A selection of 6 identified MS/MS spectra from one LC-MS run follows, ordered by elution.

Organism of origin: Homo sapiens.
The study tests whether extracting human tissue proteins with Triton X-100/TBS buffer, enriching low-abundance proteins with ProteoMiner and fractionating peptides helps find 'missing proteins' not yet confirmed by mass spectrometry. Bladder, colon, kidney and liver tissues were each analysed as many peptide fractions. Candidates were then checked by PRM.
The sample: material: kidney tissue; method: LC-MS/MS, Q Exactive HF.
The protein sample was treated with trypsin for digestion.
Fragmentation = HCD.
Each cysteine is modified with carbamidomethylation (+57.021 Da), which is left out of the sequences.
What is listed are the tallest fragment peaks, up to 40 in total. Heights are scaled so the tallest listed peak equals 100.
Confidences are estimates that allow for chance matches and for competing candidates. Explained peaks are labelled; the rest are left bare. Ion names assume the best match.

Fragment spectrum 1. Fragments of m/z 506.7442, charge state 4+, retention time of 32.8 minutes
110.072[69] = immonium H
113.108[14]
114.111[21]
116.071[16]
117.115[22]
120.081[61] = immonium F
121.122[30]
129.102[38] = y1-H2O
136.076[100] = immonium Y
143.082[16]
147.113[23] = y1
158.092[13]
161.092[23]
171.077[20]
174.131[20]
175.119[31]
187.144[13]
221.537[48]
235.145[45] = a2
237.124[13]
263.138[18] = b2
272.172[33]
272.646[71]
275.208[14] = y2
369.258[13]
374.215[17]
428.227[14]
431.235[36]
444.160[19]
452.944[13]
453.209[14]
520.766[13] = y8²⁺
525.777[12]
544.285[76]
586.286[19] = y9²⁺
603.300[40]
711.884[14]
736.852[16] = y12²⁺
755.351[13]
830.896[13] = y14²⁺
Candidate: VYTSTSDVMTHENFHKK
Conf.: 0.90
Explained intensity: 39%

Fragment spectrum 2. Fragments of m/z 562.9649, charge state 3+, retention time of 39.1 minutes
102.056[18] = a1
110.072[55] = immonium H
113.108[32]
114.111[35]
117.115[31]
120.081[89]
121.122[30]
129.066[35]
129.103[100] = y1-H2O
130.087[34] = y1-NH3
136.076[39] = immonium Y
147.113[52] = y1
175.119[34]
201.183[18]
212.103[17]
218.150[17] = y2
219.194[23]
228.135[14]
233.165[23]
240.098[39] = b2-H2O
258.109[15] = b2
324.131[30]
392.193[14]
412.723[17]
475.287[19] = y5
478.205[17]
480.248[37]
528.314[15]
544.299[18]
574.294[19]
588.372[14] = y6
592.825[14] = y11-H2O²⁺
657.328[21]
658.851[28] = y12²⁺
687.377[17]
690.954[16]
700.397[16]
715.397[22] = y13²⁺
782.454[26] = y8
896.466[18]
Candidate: EQLNEYKGHLSGLAK
Conf.: 0.99
Explained intensity: 44%

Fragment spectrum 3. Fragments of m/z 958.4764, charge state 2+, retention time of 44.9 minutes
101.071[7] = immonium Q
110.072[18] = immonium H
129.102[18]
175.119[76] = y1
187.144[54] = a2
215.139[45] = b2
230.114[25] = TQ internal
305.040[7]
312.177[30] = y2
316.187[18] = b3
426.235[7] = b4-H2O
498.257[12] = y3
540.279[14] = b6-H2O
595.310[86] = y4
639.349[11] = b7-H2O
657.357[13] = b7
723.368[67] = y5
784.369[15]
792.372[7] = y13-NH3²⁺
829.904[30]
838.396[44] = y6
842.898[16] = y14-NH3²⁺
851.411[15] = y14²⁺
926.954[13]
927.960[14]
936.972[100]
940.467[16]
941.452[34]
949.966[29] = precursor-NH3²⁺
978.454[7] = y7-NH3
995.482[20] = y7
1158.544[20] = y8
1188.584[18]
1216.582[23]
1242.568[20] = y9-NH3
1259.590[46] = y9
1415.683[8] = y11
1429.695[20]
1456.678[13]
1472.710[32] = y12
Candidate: TLTQGGVTYR[Deamidated]DQPWHR
Conf.: 0.99
Explained intensity: 70%

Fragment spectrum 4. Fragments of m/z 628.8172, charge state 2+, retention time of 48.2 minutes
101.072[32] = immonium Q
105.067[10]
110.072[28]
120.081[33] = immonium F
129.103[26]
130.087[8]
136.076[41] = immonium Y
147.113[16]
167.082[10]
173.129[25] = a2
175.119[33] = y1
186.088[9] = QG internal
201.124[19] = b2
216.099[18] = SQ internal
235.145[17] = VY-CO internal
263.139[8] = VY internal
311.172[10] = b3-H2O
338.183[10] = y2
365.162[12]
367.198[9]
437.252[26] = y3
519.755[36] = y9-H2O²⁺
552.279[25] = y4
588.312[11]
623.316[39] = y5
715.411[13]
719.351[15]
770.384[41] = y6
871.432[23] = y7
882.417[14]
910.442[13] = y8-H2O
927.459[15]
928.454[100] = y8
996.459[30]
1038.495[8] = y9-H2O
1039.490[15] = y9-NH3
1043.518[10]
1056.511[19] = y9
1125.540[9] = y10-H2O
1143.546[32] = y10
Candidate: ISQGTFADVYR
Conf.: 0.99
Explained intensity: 74%

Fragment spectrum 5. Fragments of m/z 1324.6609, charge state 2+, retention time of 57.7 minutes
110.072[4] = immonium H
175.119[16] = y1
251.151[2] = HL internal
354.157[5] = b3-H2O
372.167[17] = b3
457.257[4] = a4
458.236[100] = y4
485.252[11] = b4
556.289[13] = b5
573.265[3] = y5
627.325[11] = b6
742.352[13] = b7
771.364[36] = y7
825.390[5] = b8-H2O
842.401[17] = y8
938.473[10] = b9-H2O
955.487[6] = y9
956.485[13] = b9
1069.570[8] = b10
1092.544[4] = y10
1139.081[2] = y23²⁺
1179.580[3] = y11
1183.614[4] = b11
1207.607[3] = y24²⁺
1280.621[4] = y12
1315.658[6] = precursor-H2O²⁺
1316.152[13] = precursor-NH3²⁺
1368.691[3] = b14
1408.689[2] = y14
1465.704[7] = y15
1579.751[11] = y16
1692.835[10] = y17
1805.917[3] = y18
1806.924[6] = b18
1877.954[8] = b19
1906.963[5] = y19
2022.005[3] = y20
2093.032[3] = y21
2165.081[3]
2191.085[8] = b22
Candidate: FSHLAADTIINGGATSHLAPTDPADR
Conf.: 0.99
Explained intensity: 99%

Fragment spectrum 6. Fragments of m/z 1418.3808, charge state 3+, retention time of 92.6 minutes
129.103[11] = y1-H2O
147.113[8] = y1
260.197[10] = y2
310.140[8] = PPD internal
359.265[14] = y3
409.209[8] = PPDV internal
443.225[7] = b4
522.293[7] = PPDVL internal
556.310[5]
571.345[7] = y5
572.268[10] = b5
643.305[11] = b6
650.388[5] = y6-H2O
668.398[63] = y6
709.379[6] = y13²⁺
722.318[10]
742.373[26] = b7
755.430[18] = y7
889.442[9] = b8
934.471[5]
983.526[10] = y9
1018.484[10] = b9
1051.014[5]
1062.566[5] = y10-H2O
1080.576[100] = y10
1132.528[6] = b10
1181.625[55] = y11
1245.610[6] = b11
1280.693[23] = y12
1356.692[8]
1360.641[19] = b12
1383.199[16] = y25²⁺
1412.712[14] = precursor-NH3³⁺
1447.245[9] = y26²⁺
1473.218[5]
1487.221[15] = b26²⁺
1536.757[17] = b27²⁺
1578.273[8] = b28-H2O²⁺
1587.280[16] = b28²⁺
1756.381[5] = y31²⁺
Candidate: ADKQEAVFENLDKPGETQVISYEMLHVTPPMSPPDVLK
Conf.: 0.99
Explained intensity: 94%